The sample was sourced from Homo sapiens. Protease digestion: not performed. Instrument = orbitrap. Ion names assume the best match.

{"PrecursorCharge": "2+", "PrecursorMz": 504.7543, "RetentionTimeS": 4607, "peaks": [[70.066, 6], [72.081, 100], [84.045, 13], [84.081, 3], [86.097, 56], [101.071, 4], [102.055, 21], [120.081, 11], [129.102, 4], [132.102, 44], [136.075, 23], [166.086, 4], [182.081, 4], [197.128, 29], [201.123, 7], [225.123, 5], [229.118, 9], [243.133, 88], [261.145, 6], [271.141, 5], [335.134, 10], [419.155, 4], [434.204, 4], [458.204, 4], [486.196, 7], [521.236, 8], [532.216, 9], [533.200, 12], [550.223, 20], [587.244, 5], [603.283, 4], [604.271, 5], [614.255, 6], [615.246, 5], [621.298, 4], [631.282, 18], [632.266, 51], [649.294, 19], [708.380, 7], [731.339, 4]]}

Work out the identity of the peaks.
m/z 72.081: imm(V)
m/z 84.045: imm(E-H2O)
m/z 86.097: imm(L/I)
m/z 101.071: a1
m/z 102.055: imm(E)
m/z 132.102: y1
m/z 136.075: imm(Y)
m/z 201.123: internal VE-CO
m/z 229.118: internal VE
m/z 243.133: y2-H2O
m/z 261.145: y2
m/z 271.141: internal GNV
m/z 335.134: internal YGN
m/z 419.155: b4-NH3
m/z 434.204: internal YGNV
m/z 532.216: b5-H2O
m/z 533.200: b5-NH3
m/z 550.223: b5
m/z 621.298: a6
m/z 631.282: b6-H2O
m/z 632.266: b6-NH3
m/z 649.294: b6
m/z 731.339: b7-NH3

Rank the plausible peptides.
1) QSYGNVVEL	very strong